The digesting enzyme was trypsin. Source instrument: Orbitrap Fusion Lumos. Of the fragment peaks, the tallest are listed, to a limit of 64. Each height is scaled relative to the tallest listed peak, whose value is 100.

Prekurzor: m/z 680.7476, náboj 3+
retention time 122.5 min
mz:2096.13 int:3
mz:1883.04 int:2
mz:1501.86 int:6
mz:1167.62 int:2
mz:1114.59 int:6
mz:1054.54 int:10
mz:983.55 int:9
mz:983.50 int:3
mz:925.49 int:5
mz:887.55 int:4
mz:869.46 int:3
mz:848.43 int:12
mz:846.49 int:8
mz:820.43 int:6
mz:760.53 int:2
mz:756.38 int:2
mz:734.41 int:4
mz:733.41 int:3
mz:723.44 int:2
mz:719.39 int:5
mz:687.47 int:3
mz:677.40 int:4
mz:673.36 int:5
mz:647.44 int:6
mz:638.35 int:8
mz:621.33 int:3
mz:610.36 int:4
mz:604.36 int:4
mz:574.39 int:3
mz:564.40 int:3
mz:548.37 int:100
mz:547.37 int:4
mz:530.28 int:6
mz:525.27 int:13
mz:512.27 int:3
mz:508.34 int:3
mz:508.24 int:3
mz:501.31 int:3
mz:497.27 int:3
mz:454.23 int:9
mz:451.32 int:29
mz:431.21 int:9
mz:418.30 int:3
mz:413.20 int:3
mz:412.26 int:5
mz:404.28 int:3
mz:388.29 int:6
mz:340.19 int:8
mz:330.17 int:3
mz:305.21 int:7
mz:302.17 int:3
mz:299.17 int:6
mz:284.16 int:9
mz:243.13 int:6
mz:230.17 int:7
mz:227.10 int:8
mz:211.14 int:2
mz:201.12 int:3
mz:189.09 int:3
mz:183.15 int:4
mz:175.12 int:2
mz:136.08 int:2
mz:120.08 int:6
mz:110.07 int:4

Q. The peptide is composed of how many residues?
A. Its length is 16 residues.

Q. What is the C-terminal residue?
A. K, lysine.

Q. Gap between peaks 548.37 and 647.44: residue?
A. The step is 99.07; valine (V) has residue mass 99.07 and matches it.

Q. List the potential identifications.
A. TSLEVPEINALLLVPK[TMTpro], probability 99%

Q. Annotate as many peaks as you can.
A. 451.32 = y(1), 548.37 = y(2), 647.44 = y(3), 760.53 = y(4), 189.09 = b(2), 302.17 = b(3), 431.21 = b(4), 530.28 = b(5), 756.38 = b(7), 869.46 = b(8), 983.50 = b(9), 1054.54 = b(10), 1167.62 = b(11), 284.16 = b(3)-18, 413.20 = b(4)-18, 512.27 = b(5)-18, 201.12 = internal-SL, 227.10 = internal-PE, 243.13 = internal-LE, 299.17 = internal-INA, 330.17 = internal-SLE, 340.19 = internal-PEI, 412.26 = internal-INAL, 454.23 = internal-PEIN, 525.27 = internal-PEINA, 638.35 = internal-PEINAL, 305.21 = whole tag